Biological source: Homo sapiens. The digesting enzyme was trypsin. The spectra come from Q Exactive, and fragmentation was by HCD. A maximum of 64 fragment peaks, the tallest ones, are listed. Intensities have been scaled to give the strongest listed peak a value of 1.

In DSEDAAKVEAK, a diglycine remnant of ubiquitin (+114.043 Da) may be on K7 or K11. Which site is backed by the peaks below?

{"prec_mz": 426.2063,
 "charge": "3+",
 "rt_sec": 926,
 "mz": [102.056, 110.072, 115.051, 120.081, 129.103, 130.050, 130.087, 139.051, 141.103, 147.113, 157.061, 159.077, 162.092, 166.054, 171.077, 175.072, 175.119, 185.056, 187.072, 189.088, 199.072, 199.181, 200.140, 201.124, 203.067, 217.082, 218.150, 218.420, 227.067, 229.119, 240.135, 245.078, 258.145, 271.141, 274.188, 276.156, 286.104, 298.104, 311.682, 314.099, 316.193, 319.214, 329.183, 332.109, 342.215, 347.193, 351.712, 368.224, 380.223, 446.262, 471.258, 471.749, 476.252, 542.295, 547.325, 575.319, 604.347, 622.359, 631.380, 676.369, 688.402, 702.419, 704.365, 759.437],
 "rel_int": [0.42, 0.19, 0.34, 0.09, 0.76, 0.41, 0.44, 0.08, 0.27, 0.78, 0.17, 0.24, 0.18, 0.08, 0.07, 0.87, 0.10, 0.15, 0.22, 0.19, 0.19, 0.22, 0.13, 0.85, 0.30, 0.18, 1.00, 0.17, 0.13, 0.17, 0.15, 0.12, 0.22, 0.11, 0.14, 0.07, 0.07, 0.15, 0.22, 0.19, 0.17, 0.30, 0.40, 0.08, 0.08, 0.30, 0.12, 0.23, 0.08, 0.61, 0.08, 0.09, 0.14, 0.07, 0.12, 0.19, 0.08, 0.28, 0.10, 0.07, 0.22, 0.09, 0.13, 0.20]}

It sits on K7: DSEDAAK(+114.04)VEAK. Looking at y1 at 147.113, y2 at 218.150 and y4 at 446.262, the match is with K7, not with K11.

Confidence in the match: near certain, 99%
Peak assignments:
- 147.113: y1
- 218.150: y2
- 347.193: y3
- 446.262: y4
- 688.402: y5
- 759.437: y6
- 380.223: y6++
- 203.067: b2
- 332.109: b3
- 129.103: y1-H2O
- 130.087: y1-NH3
- 200.140: y2-H2O
- 201.124: y2-NH3
- 329.183: y3-H2O
- 185.056: b2-H2O
- 314.099: b3-H2O
- 175.072: a2
- 159.077: int DA-CO
- 187.072: int DA
- 189.088: int SE-CO
- 199.072: int SE-H2O
- 217.082: int SE
- 227.067: int ED-H2O
- 229.119: int VE
- 245.078: int ED
- 342.215: int K(+114.04)V
- 471.258: int K(+114.04)VE
- 542.295: int AK(+114.04)VE
- 102.056: imm. E